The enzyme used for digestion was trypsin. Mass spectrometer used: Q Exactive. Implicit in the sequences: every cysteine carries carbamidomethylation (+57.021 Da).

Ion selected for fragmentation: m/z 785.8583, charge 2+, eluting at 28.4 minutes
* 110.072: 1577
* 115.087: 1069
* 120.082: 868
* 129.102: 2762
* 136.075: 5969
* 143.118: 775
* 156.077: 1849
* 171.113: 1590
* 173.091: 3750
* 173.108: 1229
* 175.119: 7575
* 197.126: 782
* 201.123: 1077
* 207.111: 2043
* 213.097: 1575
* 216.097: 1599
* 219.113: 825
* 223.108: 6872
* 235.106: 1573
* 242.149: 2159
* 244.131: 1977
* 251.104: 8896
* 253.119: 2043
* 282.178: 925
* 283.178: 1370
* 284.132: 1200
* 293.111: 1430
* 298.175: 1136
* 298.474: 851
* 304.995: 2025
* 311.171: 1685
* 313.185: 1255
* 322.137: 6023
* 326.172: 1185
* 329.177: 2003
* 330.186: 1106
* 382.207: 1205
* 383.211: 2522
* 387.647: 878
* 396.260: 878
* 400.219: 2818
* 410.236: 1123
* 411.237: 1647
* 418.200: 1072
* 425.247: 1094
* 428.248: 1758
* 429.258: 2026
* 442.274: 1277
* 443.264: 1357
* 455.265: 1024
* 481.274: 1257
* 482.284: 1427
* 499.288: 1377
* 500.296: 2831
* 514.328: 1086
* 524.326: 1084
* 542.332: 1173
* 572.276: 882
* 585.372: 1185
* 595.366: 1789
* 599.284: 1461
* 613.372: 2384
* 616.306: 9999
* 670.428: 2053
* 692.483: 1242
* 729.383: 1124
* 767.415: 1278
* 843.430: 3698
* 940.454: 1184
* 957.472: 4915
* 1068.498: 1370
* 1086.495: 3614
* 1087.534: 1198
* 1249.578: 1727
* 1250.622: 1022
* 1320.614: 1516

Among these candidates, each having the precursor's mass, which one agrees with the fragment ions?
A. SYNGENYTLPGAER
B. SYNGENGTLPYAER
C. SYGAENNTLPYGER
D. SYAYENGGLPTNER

Answer: D
Matched b and y fragment ions: 3 for A, 3 for B, 3 for C and 10 for D.

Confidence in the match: 0.99
Assigned peaks: y1 = 175.119, y3 = 418.200, y5 = 616.306, y6 = 729.383, y8 = 843.430, y9 = 957.472, y11 = 1249.578, y12 = 1320.614, b2 = 251.104, b3 = 322.137, y5-NH3 = 599.284, y9-NH3 = 940.454, y10-H2O = 1068.498, a2 = 223.108, int. GL-CO = 143.118, int. GL = 171.113, int. YA-CO = 207.111, int. TN = 216.097, int. YA = 235.106, int. YE = 293.111, Y immonium = 136.075